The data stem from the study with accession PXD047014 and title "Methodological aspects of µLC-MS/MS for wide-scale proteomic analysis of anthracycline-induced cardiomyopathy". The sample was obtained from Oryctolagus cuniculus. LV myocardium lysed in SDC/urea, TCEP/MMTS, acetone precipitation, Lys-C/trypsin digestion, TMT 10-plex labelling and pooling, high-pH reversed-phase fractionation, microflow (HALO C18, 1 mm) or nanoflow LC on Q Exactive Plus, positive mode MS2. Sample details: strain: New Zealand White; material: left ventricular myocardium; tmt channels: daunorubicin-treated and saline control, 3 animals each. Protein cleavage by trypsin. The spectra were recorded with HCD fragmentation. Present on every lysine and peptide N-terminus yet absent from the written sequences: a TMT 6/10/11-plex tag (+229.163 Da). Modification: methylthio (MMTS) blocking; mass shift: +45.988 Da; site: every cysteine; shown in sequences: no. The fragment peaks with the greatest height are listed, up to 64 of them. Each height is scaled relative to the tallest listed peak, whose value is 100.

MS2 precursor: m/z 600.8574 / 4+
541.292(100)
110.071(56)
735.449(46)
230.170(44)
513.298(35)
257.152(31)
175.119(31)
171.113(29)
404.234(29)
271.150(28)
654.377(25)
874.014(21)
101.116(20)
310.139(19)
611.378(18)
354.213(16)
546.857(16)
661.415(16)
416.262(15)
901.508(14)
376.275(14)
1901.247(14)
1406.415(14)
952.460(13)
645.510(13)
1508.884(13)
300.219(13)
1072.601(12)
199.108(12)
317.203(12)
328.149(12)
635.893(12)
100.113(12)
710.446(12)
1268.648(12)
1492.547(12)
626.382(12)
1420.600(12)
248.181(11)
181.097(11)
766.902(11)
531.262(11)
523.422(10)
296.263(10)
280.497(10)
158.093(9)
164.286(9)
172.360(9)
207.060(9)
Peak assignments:
m/z 541.292: b_3
m/z 110.071: imm. H
m/z 735.449: y_7
m/z 230.170: intact tag
m/z 513.298: a_3
m/z 175.119: y_1
m/z 171.113: int. AV
m/z 404.234: b_2
m/z 271.150: b_3²⁺
m/z 654.377: b_4
m/z 874.014: y_14²⁺
m/z 310.139: int. PTE-H2O
m/z 611.378: y_9²⁺
m/z 354.213: y_3-NH3
m/z 546.857: y_8²⁺
m/z 199.108: int. PT
m/z 317.203: b_1
m/z 328.149: int. PTE
m/z 710.446: y_11²⁺
m/z 626.382: a_4
m/z 181.097: int. PT-H2O
m/z 158.093: y_1-NH3
Top candidate: SSHLPTEVVEKPPAVPVR
Confidence in the match: firm, 99%
Mods: only the fixed ones
Molecular formula: C103[13C]8H184N26[15N]2O30
Explained intensity: 63%
Cleavages seen: 9 of 17
From protein: Microtubule associated protein 1B (MAP1B, A0A5F9DI35)
Organism: Oryctolagus cuniculus
Precursor neutral mass: 2399.400 Da
Order taken from the database: P5-E7, P12-V17